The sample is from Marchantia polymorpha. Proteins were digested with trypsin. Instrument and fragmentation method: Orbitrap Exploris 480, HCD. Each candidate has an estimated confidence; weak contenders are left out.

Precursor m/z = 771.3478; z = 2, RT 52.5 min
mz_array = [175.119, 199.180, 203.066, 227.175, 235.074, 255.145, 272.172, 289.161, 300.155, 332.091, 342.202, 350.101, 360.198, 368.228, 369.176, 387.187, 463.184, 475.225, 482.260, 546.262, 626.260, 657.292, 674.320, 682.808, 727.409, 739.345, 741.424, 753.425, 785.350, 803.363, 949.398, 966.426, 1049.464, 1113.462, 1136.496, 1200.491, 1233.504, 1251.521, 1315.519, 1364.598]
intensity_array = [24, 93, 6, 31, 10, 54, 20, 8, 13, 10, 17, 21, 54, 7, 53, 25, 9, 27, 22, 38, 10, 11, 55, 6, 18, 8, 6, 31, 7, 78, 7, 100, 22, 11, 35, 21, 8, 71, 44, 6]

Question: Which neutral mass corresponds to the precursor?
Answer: Evaluating 2 × (m/z − 1.00728) gives 1540.681 Da.

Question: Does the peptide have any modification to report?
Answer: Yes: oxidation on M5.

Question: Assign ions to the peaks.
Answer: 175.119 y1+, 199.180 a2+, 203.066 int DS, 227.175 b2+, 235.074 int SM(+15.99), 289.161 y2+, 332.091 int DSM(+15.99)-H2O, 342.202 b3+, 350.101 int DSM(+15.99), 360.198 y3+, 463.184 int LDSM(+15.99), 475.225 y4+, 546.262 y5+, 657.292 y6-NH3+, 674.320 y6+, 739.345 prec-CH4SO++, 785.350 y7-H2O+, 803.363 y7+, 949.398 y8-NH3+, 966.426 y8+, 1049.464 b9-H2O+, 1113.462 y9+, 1136.496 y10-CH4SO+, 1200.491 y10+, 1251.521 y11-CH4SO+, 1315.519 y11+, 1364.598 y12-CH4SO+

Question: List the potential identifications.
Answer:
- LLDSM(+15.99)YEQADANR 99%

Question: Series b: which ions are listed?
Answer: b2 and b3.

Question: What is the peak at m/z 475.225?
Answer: The m/z 475.225 peak is y4+, meaning the last 4 residues (DANR), charge 1+.

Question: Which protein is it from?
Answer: ENTH domain-containing protein (AXG93_3271s1420, A0A176VMN3), residues 499 to 511 (shared; other genes: 1).